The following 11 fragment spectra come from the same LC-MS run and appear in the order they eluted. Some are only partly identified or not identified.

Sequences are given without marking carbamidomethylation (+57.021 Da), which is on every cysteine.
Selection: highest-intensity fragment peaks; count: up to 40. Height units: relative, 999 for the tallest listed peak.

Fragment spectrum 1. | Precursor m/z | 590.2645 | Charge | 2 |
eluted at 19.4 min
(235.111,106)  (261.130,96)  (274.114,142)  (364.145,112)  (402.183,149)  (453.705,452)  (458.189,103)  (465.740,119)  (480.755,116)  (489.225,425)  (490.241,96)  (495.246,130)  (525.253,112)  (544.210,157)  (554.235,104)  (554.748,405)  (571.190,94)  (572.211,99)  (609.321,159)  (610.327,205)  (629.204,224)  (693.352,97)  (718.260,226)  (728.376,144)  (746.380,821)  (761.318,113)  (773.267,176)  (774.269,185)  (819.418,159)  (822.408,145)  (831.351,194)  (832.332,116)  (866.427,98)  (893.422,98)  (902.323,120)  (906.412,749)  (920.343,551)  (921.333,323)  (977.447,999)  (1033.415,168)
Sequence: AMACHDSFLK
Conf.: very high, 99%
Error: -5.8 ppm
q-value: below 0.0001
Assigned peaks: 453.705 y7 2+, 489.225 y8 2+, 554.748 y9 2+, 609.321 y5, 728.376 y6-H2O, 746.380 y6, 773.267 b7, 902.323 b8-H2O, 906.412 y7, 920.343 b8, 977.447 y8, 1033.415 b9

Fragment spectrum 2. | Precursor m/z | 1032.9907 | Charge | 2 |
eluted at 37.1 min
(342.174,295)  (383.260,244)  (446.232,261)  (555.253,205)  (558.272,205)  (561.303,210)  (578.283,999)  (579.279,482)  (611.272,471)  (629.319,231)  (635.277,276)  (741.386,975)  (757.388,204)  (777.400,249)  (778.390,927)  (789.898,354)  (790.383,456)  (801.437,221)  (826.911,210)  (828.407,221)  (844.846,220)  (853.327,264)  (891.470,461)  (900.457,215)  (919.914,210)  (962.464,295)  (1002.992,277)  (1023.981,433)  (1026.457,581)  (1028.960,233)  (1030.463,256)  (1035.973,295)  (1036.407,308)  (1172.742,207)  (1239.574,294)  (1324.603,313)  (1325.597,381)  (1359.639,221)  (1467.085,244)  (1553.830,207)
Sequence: AAQASQALSGCEISISNETK
Conf.: high, 90%
Error: -6.1 ppm
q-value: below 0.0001
Assigned peaks: 342.174 b4, 578.283 y5, 611.272 b7-NH3, 741.386 b8, 778.390 y7, 828.407 b9, 891.470 y8, 1023.981 parent-H2O 2+, 1324.603 y12, 1325.597 y12 isotope

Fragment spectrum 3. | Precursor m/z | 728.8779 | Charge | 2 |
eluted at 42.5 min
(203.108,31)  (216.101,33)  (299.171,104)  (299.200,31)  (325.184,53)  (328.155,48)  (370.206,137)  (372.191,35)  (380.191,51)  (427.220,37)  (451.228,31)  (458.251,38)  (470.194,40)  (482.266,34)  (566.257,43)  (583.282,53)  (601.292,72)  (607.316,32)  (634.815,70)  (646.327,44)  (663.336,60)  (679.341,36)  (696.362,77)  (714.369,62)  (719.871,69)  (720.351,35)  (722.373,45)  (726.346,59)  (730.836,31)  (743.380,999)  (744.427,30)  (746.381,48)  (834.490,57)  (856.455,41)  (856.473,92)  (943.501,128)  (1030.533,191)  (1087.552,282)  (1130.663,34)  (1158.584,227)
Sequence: LGQAGSSIPSTWPR
Conf.: very high, 99%
Error: -4.0 ppm
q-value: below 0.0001
Assigned peaks: 299.171 b3, 370.206 b4, 458.251 y3, 583.282 b7-H2O, 601.292 b7, 634.815 y12-H2O 2+, 646.327 y5, 663.336 y13-H2O 2+, 696.362 b8-H2O, 714.369 b8, 719.871 parent-H2O 2+, 726.346 y6-NH3, 743.380 y6, 856.473 y7, 943.501 y8, 1030.533 y9, 1087.552 y10, 1158.584 y11

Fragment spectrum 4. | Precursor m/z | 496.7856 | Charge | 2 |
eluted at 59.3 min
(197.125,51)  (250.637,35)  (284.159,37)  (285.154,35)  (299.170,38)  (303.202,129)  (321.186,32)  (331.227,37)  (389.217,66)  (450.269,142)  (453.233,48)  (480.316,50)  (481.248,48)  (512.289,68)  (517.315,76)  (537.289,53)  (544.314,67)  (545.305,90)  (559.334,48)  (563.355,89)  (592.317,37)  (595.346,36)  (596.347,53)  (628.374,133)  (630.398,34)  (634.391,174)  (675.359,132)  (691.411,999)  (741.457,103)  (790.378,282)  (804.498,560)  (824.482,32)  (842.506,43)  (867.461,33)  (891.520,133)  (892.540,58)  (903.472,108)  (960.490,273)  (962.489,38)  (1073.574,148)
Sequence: TSLGAIFGVK
Conf.: very high, 99%
Error: -13.7 ppm
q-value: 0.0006
Assigned peaks: 284.159 b3-H2O, 303.202 y3, 389.217 int GAIF, 450.269 y4, 563.355 y5, 634.391 y6, 691.411 y7, 804.498 y8, 891.520 y9

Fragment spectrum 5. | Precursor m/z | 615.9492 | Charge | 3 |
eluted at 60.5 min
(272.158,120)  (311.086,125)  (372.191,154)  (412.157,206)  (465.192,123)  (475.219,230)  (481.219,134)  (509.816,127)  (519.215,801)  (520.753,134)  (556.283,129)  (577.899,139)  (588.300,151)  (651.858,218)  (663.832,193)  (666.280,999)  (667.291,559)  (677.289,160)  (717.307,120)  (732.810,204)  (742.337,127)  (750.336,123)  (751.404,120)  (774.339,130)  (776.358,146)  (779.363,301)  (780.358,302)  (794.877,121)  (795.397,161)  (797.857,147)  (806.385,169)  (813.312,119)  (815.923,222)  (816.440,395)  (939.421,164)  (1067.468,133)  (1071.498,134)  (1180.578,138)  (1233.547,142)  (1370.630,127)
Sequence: SFIQHYYQLFDNDR
Conf.: very high, 99%
Error: -12.1 ppm
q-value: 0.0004
Assigned peaks: 519.215 y4, 666.280 y5, 677.289 y10-NH3 2+, 776.358 b6, 779.363 y6, 797.857 y12-NH3 2+, 806.385 y12 2+, 939.421 b7, 1067.468 b8, 1180.578 b9, 1233.547 y9, 1370.630 y10

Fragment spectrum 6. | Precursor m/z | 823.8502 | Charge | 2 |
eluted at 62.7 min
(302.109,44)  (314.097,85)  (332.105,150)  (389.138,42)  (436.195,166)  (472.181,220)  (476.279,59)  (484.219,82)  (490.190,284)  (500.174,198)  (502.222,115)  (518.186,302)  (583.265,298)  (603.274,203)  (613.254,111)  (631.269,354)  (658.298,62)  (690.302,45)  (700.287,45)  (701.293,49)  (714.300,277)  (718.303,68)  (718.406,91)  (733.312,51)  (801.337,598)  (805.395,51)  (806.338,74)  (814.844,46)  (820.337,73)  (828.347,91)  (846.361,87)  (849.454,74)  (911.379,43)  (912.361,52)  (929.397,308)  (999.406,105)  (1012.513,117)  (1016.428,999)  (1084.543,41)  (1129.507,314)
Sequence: VCEELSPESTHPDF
Conf.: low, 60%
Assigned peaks: 490.190 a4, 500.174 b4-H2O, 518.186 b4, 603.274 a5, 613.254 b5-H2O, 631.269 b5, 700.287 b6-H2O, 718.303 b6, 814.844 parent-H2O 2+, 911.379 y8-H2O, 929.397 y8, 1016.428 y9, 1129.507 y10

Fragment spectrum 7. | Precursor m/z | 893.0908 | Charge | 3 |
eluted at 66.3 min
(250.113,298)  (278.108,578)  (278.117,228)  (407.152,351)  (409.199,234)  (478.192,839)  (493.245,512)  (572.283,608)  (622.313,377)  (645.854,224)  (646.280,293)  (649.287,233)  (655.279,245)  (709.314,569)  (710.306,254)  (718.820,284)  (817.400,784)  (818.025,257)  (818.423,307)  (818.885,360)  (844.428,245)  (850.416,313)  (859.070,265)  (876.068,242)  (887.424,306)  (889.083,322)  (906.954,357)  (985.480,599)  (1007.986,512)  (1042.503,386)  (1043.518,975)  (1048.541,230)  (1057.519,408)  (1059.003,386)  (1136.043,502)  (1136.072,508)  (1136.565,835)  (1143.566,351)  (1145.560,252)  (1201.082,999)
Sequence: NYEASVDSLTFSVVTGPAPSQEAGTK and a sodium ion in place of a proton (+21.982 Da), position not fixed by the fragments
Conf.: low, 40%
Assigned peaks: 250.113 a2, 278.117 b2, 407.152 b3, 409.199 y8 2+, 478.192 b4, 493.245 y10 2+, 572.283 y12 2+, 646.280 b6-H2O, 817.400 y8, 887.424 parent-NH3 3+, 985.480 y10, 1042.503 y11, 1136.072 y23 2+, 1136.565 y23 2+ isotope, 1143.566 y12

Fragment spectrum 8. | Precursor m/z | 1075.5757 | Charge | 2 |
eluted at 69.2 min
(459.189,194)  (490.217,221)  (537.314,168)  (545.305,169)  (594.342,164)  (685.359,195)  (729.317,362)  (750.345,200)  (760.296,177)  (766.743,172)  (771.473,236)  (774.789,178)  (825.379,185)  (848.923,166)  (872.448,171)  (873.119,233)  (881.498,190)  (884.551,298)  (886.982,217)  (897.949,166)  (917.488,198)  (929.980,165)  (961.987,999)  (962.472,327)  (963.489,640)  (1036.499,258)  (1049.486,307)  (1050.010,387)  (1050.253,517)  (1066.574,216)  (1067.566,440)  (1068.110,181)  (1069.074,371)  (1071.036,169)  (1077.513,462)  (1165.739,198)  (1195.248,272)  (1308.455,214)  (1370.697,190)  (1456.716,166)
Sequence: VKPEYLDAYNSLTEAVLPK
Conf.: low, 50%
Assigned peaks: 961.987 y17 2+, 1066.574 parent-H2O 2+

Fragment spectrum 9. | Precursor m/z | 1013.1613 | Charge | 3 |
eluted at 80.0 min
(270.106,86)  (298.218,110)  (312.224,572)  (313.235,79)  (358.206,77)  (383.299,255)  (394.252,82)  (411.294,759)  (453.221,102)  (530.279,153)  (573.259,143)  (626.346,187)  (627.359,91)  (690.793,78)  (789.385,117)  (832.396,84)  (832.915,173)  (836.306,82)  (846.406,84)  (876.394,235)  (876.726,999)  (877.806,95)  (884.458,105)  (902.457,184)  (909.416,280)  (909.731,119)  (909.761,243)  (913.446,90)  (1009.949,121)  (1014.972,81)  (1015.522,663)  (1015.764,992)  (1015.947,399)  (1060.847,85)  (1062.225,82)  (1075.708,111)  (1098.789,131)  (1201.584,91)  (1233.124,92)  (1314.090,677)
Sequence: LVVVPCNVDIATTEALSMAHEVDPEGDR
Conf.: very low, 25%
Assigned peaks: 312.224 b3, 383.299 a4, 411.294 b4, 573.259 y5, 909.416 y25 3+, 1233.124 b23 2+, 1314.090 y24 2+

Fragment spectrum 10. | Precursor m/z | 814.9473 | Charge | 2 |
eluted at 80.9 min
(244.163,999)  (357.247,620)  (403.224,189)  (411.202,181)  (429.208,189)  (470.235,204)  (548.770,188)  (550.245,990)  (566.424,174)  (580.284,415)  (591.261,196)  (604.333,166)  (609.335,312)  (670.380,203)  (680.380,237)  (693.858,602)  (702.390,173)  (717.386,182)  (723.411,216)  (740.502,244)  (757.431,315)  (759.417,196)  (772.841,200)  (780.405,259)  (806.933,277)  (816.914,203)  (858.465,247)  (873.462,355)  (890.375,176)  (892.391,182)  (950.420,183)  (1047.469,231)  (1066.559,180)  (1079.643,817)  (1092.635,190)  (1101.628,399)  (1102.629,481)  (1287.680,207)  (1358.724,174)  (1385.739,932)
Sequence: DLLADPQDVGLLLPK with a sodium ion in place of a proton (+21.982 Da) (unlocalised)
Conf.: low, 40%
Assigned peaks: 244.163 y2, 357.247 y3, 757.431 y14 2+, 890.375 b8, 1101.628 y10, 1102.629 y10 isotope, 1287.680 y12, 1385.739 b13

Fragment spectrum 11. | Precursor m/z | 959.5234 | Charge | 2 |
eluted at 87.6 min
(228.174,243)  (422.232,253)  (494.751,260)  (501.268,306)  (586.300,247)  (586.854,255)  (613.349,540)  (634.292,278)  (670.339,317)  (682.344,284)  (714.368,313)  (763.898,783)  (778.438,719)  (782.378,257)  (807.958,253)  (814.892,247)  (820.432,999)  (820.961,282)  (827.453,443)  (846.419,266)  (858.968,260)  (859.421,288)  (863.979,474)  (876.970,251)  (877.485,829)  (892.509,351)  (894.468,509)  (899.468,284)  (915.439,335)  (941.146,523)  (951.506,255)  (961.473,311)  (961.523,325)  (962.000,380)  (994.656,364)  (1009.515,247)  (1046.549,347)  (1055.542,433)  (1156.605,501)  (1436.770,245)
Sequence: LQLETEIEALKEELLF
Conf.: low, 45%
Assigned peaks: 714.368 b6, 763.898 b13 2+, 778.438 y6, 820.432 b14 2+, 827.453 b7, 876.970 b15 2+, 894.468 y15-NH3 2+, 1009.515 b9-H2O

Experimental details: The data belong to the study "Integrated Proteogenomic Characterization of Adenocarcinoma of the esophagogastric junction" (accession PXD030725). In terms of species, the sample is from Homo sapiens. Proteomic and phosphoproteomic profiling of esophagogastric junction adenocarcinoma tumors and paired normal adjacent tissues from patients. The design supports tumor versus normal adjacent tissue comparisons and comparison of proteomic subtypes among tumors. The sample: material: esophagogastric junction tissue. Enzyme used for proteolysis: trypsin. The measurements were made on autoflex.